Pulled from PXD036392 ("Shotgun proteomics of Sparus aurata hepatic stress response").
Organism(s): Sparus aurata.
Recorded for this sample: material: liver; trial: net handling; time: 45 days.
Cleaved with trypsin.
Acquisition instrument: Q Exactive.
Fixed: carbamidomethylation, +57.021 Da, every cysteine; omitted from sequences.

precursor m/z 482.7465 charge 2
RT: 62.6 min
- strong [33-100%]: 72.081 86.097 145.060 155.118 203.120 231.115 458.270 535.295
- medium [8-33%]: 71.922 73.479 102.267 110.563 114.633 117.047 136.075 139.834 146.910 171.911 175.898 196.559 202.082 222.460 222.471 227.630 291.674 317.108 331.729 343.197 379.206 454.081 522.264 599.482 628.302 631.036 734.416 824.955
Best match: SGGDLGVFGR
Certainty: high, 99%
Mods: none | Calculated monoisotopic mass: 963.4774 Da | Precursor mass error: +1.1 ppm | Share of listed intensity explained: 28% | Bonds covered: 5 of 9 | From protein: Peptidyl-prolyl cis-trans isomerase (PIN1, A0A671U947) | Observed mass: 963.478 Da
Fragment assignments: 535.295 [y5]; 72.081 [imm. V]; 145.060 [b2]; 86.097 [imm. L/I]; 202.082 [b3]; 379.206 [y3]; 317.108 [b4]